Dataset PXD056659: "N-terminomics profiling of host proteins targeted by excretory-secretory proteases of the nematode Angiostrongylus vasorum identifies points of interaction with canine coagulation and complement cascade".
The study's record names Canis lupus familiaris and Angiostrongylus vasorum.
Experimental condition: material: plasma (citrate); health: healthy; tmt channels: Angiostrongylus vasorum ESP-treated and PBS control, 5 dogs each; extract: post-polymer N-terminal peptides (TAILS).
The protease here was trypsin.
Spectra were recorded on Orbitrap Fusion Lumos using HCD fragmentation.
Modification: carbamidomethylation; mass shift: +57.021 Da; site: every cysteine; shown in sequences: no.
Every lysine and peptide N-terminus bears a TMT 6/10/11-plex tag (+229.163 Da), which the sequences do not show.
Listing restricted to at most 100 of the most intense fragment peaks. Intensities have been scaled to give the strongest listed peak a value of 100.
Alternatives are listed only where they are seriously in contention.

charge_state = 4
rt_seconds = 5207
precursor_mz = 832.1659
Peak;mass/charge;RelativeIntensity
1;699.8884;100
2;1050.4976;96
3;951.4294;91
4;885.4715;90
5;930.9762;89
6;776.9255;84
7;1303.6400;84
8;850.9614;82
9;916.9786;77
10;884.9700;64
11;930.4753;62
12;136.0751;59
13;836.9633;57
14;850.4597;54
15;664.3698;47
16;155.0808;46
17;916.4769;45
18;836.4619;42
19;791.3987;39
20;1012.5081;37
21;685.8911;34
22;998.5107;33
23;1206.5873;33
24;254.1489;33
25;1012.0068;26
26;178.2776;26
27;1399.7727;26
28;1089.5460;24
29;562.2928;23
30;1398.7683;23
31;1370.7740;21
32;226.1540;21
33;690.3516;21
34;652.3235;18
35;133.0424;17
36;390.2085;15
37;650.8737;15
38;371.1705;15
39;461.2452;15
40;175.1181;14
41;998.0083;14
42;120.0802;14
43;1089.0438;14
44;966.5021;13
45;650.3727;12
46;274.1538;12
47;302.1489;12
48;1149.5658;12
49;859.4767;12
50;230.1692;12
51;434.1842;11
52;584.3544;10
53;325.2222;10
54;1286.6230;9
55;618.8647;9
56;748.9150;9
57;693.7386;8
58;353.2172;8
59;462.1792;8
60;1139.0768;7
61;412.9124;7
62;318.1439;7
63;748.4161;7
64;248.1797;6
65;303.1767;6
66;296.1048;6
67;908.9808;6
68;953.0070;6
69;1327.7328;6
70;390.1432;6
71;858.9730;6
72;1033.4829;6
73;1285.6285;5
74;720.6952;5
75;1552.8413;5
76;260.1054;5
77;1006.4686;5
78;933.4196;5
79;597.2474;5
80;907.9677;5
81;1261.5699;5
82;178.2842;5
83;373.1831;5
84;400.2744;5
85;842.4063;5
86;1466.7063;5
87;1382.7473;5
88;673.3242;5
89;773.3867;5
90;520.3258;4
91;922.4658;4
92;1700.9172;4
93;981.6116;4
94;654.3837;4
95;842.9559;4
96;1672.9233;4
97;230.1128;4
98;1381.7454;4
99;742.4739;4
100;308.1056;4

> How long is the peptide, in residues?
29 amino acid residues.

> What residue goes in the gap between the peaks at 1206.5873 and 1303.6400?
A residue mass of 97.0528, that of proline (P), matches the observed gap of 97.0527.

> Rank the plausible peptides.
GLSVRPLSQCAPGFCYPGVVCTQTASGAR (prob. 99%)

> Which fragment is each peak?
120.08,imm(F)
133.04,imm(C(cam))
136.08,imm(Y)
155.08,int(PG)
175.12,y1
230.11,int(TQ)
230.17,whole tag
254.15,int(PGV)
260.11,int(VC)
302.15,int(PGF)
303.18,y3
308.11,int(FC)
318.14,int(YPG)
353.22,int(PGVV)
373.18,y4-NH3
390.14,int(CTQ)
390.21,y4
400.27,b2
461.25,y5
462.18,int(PGFC)
520.33,b8^2+
562.29,y6
584.35,b9^2+
652.32,y13^2+
664.37,b10^2+
673.32,y7-NH3
690.35,y7
699.89,b11^2+
742.47,b5
748.42,b12^2+
748.92,b12^2+ isotope
773.39,y8-H2O
776.93,b13^2+
791.40,y8
850.46,b14^2+
850.96,b14^2+ isotope
930.48,b15^2+
930.98,b15^2+ isotope
933.42,y9-H2O
951.43,y9
1012.01,b16^2+
1012.51,b16^2+ isotope
1050.50,y10
1089.04,b18^2+
1089.55,b18^2+ isotope
1149.57,y11
1206.59,y12
1285.63,y13-H2O
1286.62,y13-NH3
1303.64,y13
1327.73,b10
1370.77,a11
1381.75,b11-NH3
1382.75,b11-NH3 isotope
1398.77,b11
1399.77,b11 isotope
1466.71,y14
1552.84,b13

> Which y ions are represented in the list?
y1, y3, y4, y5, y6, y7, y8, y9, y10, y11, y12, y13 and y14.